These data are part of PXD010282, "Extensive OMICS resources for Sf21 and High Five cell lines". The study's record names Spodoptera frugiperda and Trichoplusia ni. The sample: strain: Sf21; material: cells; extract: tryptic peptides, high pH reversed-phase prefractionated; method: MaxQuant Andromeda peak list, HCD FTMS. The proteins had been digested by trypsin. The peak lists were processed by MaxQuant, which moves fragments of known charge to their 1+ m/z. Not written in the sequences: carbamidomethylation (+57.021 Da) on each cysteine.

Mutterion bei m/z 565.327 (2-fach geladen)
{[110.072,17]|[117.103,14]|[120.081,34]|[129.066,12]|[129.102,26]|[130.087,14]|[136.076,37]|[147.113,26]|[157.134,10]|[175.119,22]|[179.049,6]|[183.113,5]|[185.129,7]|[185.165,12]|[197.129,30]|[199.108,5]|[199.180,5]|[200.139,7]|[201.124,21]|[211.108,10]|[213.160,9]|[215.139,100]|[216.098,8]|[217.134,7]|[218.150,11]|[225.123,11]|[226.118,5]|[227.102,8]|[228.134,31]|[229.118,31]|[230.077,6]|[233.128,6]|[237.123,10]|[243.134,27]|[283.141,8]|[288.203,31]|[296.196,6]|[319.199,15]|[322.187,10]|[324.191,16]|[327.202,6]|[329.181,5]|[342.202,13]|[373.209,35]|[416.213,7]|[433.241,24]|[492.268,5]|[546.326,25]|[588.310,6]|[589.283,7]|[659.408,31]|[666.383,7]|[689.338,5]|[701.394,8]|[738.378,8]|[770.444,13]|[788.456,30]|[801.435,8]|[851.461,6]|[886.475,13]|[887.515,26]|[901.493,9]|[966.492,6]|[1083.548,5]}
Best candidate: EIVELLNTAK
Assignment confidence: confident
Modified residues: none
Elemental formula: C50H88N12O17
Residues whose order the peaks leave open: E1-I2
Peak assignments: 129.102 = y1-H2O; 130.087 = y1-NH3; 147.113 = y1; 185.165 = int IV-CO; 200.139 = y2-H2O; 201.124 = y2-NH3; 211.108 = int VE-H2O; 213.160 = int IV; 215.139 = a2; 216.098 = int NT; 218.150 = y2; 225.123 = b2-H2O; 228.134 = int LN; 229.118 = int VE; 243.134 = b2; 319.199 = y3; 324.191 = b3-H2O; 329.181 = int LNT; 342.202 = b3; 416.213 = y4-NH3; 433.241 = y4; 546.326 = y5; 659.408 = y6; 770.444 = y7-H2O; 788.456 = y7; 887.515 = y8